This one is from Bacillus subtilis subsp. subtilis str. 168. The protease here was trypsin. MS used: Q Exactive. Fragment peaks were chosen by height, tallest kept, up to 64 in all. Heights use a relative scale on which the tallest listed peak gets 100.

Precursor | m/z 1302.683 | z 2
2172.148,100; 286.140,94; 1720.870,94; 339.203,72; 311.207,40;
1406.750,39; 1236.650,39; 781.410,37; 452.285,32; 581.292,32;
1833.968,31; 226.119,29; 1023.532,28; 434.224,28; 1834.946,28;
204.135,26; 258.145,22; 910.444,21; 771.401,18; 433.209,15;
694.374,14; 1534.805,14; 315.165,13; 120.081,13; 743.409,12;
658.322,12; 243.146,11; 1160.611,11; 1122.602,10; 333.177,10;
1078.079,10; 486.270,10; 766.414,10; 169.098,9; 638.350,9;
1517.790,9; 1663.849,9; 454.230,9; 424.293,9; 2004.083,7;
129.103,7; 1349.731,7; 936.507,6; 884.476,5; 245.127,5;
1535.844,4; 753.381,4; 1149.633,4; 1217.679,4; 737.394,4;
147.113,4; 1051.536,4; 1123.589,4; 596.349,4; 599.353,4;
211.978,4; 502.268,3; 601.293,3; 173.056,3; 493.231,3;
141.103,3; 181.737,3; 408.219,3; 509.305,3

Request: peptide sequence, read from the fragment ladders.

The precursor's neutral mass is 2603.351 Da, given m/z 1302.683 and charge 2+.

The y ions, taken from the C-terminus, build up from water plus a proton (19.018):
y1 147.113: +128.095 = K
y2 204.135: +57.022 = G
y3 333.177: +129.042 = E
y4 434.224: +101.047 = T
y5 581.292: +147.068 = F
y6 694.374: +113.082 = L/I
y7 781.410: +87.036 = S
y8 910.444: +129.034 = E
y9 1023.532: +113.088 = L/I
y10 1122.602: +99.070 = V
y11 1236.650: +114.048 = N
y12 1349.731: +113.081 = L/I
y13 1406.750: +57.019 = G
y14 1534.805: +128.055 = Q
y15 1663.849: +129.044 = E
y16 1720.870: +57.021 = G
y17 1833.968: +113.098 = L/I
y19 2004.083: +170.115 = possibly A + V, or G + L/I (order not shown)
Gap from the last y ion to MH+: 600.28 = an unread stretch

b ions in order from the N-terminus, measured from a proton (1.007):
b2 173.056: +172.049 = possibly D + G (order not shown)
b3 286.140: +113.084 = L/I
b4 433.209: +147.069 = F
b6 601.293: +168.084 = possibly A + P (order not shown)
b7 658.322: +57.029 = G
b8 771.401: +113.079 = L/I
b9 884.476: +113.075 = L/I

Result: <gap 172.049>LF<gap 168.084>GLLGEQGLNVLESLFTEGK, incomplete where a mass is shown. L is written for L/I.

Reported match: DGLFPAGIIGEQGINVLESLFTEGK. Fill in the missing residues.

172.049 = DG (calculated 172.048)
168.084 = PA (calculated 168.090)
Calculated mass 2603.348 Da; observed 2603.351 Da.

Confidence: 0.99
Fragment annotation: immonium F (120.081), y(1)-H2O (129.103), int(PA-CO) (141.103), y(1) (147.113), int(PA) (169.098), b(2) (173.056), y(2) (204.135), int(PAG) (226.119), int(FP) (245.127), a(3) (258.145), b(3) (286.140), y(3)-H2O (315.165), y(3) (333.177), int(PAGI) (339.203), b(4) (433.209), y(4) (434.224), int(PAGII) (452.285), int(PAGIIG) (509.305), y(5) (581.292), b(6) (601.293), b(7) (658.322), y(6) (694.374), a(8) (743.409), b(8)-H2O (753.381), b(8) (771.401), y(7) (781.410), b(9) (884.476), y(8) (910.444), y(9) (1023.532), y(21)-NH3^2+ (1078.079), y(10) (1122.602), y(11) (1236.650), y(12) (1349.731), y(13) (1406.750), y(14)-NH3 (1517.790), y(14) (1534.805), y(15) (1663.849), y(16) (1720.870), y(17) (1833.968), y(19) (2004.083), y(21) (2172.148)